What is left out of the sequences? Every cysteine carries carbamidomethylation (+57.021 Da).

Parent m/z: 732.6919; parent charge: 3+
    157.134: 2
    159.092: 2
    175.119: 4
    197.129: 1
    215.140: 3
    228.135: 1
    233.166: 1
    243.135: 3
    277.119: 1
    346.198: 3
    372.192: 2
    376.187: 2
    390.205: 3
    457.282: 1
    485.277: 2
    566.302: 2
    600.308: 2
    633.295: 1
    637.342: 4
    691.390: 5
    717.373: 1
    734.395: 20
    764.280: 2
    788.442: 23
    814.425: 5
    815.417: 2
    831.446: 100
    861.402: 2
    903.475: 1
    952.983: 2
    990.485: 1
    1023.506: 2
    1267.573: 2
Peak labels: y1 +R at 175.12; y4 +GYK[Carbamyl] at 566.30; y5 +A at 637.34; y6 +P at 734.40; y7 +P at 831.45; b2 +EL at 243.14; b3 +F at 390.21; b8 at 861.40; y6-NH3 at 717.37; y7-NH3 at 814.43; b3-H2O at 372.19; b4-H2O at 485.28; b5-H2O at 600.31; a2 at 215.14; int. VP at 197.13; int. FE at 277.12; int. FID at 376.19
Top hit: ELFIDAGDFEEVPPAGYK[Carbamyl]R
ID confidence: low
Not ruled out: n/a
Precursor neutral mass: 2195.054 Da

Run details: Material from Pseudomonas aeruginosa BWHPSA046 was analysed. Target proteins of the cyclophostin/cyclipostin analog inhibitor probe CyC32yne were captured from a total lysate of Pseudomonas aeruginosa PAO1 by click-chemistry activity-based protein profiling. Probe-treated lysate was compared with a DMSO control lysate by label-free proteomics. Sample details: strain: PAO1; material: total cell lysate; extract: streptavidin enrichment of desthiobiotin-clicked proteins. For digestion, trypsin was used. Data acquired on Q Exactive Plus. The peak lists were processed by MaxQuant, which moves fragments of known charge to their 1+ m/z.